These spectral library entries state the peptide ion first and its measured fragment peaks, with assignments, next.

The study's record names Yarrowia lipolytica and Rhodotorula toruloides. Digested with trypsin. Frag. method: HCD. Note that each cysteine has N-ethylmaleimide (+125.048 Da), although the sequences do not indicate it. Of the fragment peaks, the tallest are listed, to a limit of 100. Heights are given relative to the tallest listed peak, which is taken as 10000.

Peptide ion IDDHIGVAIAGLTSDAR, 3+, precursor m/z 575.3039
peak 110.070 I=2245 "imm. H"
peak 110.330 I=518
peak 115.513 I=695
peak 120.080 I=6536
peak 129.102 I=1551
peak 130.086 I=901
peak 136.075 I=2047
peak 143.117 I=781
peak 146.372 I=671
peak 147.112 I=1672
peak 159.092 I=851
peak 160.816 I=815
peak 175.119 I=920 "y1"
peak 178.313 I=2153
peak 185.128 I=879
peak 185.165 I=1166
peak 199.180 I=1547
peak 215.139 I=1205
peak 219.367 I=809
peak 227.176 I=1161
peak 233.128 I=6296
peak 234.127 I=887
peak 246.155 I=2277 "y2"
peak 249.122 I=2572
peak 261.123 I=3363
peak 277.118 I=2089
peak 282.099 I=897
peak 282.590 I=911
peak 302.109 I=812
peak 306.863 I=949
peak 373.191 I=1653
peak 375.223 I=1686
peak 397.211 I=1080
peak 411.208 I=1298 "b8++"
peak 419.240 I=3208
peak 448.214 I=1161 "y4"
peak 477.239 I=1055
peak 496.251 I=3314
peak 531.256 I=1109 "y5-H2O"
peak 549.262 I=4202 "y5"
peak 562.232 I=1255
peak 568.956 I=996
peak 601.421 I=1042
peak 609.338 I=1192
peak 641.850 I=1683
peak 661.286 I=1200
peak 687.846 I=1288
peak 691.376 I=1468
peak 691.866 I=1191
peak 697.368 I=1747
peak 702.405 I=1837
peak 703.385 I=1774
peak 705.361 I=1211
peak 705.871 I=1441
peak 708.355 I=991
peak 719.372 I=3243 "y7"
peak 723.364 I=2914
peak 723.857 I=5686
peak 740.888 I=2075
peak 741.390 I=2966
peak 750.388 I=1944 "b7"
peak 787.873 I=1477
peak 788.377 I=2786
peak 790.406 I=2229 "y8"
peak 821.413 I=5455 "b8"
peak 878.460 I=1170
peak 888.482 I=10000
peak 907.476 I=1623
peak 1003.500 I=1066
peak 1005.534 I=1130 "b10"
peak 1051.542 I=3371
peak 1062.562 I=1532 "b11"
Confidence: 0.99

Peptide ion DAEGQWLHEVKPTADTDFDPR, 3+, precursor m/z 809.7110
peak 110.027 I=132
peak 119.829 I=227
peak 119.837 I=162
peak 129.102 I=412
peak 136.076 I=156
peak 141.103 I=166
peak 148.216 I=1003
peak 148.228 I=452
peak 148.237 I=346
peak 159.077 I=468 "a2"
peak 162.706 I=204
peak 174.014 I=191
peak 175.118 I=435 "y1"
peak 178.320 I=529
peak 182.083 I=185
peak 187.071 I=478 "b2"
peak 256.144 I=480
peak 272.172 I=10000 "y2"
peak 284.140 I=508
peak 316.112 I=283 "b3"
peak 398.240 I=254 "int(KPTA)"
peak 412.198 I=1119
peak 469.220 I=349 "b8++"
peak 509.273 I=346
peak 526.300 I=239
peak 565.291 I=225 "int(QWLH)"
peak 567.759 I=467 "y10++"
peak 582.308 I=294
peak 681.376 I=283
peak 696.347 I=455
peak 698.398 I=265
peak 781.437 I=2316
peak 791.420 I=1318
peak 792.406 I=653
peak 814.390 I=430 "y14++"
peak 827.847 I=279
peak 839.393 I=298 "b15++"
peak 845.334 I=293
peak 863.343 I=1004
peak 870.934 I=317 "y15++"
peak 888.354 I=387
peak 920.924 I=659
peak 937.408 I=410 "b8"
peak 947.431 I=366 "b17++"
peak 991.435 I=534
peak 1056.509 I=542 "y18++"
peak 1066.458 I=777 "b9"
peak 1069.482 I=745 "b19-H2O++"
peak 1078.481 I=7949 "b19++"
peak 1087.465 I=277
peak 1090.518 I=321
peak 1134.505 I=1003 "y10"
peak 1165.529 I=1412 "b10"
peak 1188.115 I=262
peak 1293.613 I=816 "b11"
peak 1356.609 I=428
peak 1421.271 I=250
Confidence: 0.99